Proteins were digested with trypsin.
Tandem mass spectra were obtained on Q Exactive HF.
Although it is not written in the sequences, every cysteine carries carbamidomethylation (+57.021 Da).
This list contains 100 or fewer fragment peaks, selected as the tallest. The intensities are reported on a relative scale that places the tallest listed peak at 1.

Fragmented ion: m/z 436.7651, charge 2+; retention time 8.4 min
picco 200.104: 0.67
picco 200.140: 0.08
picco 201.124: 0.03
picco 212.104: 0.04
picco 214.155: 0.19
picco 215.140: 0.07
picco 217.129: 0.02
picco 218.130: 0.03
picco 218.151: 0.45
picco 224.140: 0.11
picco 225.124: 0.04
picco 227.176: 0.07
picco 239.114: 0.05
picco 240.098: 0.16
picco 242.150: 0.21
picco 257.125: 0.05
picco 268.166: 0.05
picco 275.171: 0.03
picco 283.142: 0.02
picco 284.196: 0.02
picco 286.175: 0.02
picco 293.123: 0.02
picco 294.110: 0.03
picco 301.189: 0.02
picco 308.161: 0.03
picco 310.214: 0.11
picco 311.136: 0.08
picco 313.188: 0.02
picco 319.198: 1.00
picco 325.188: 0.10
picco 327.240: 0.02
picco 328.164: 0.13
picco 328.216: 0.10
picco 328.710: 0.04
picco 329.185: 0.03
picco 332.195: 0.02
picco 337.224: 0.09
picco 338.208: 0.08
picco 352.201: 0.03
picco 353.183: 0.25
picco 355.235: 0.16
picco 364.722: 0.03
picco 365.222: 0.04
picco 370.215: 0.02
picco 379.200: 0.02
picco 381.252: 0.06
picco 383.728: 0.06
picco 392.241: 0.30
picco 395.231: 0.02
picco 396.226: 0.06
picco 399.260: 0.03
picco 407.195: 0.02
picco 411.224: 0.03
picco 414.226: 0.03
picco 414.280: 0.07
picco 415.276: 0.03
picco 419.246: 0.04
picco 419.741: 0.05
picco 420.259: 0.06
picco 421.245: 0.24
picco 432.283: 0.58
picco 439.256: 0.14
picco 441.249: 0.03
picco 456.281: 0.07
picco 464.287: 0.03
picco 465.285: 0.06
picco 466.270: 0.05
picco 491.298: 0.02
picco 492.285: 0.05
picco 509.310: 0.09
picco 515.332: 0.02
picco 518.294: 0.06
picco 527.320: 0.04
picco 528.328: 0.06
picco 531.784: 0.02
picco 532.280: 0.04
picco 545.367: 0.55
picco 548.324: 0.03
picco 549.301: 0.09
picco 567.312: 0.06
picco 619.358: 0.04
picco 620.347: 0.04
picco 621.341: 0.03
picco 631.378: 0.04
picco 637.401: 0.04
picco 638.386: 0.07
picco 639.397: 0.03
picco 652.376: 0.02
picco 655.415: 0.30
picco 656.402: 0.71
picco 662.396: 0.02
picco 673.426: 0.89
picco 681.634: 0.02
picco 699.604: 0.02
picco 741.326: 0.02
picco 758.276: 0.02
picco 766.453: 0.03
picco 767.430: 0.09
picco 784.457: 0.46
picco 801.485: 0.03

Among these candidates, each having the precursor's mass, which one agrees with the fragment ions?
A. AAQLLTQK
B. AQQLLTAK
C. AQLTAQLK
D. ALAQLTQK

Final answer: B, AQQLLTAK. Looking at matched b and y ions, we get 2 for A, 9 for B, 4 for C and 2 for D.

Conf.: near certain, 99%
Fragment annotation:
| m/z | ion |
|---|---|
| 200.104 | b2 |
| 200.140 | y2-H2O |
| 201.124 | y2-NH3 |
| 214.155 | int QL-CO |
| 215.140 | int LT |
| 218.151 | y2 |
| 227.176 | int LL |
| 242.150 | int QL |
| 257.125 | int QQ |
| 268.166 | int LTA-H2O |
| 286.175 | int LTA |
| 301.189 | y3-H2O |
| 311.136 | b3-NH3 |
| 319.198 | y3 |
| 328.164 | b3 |
| 355.235 | int QLL |
| 392.241 | y7-H2O++ |
| 399.260 | int LLTA |
| 432.283 | y4 |
| 441.249 | b4 |
| 456.281 | int QLLT |
| 545.367 | y5 |
| 655.415 | y6-H2O |
| 656.402 | y6-NH3 |
| 673.426 | y6 |
| 784.457 | y7-NH3 |
| 801.485 | y7 |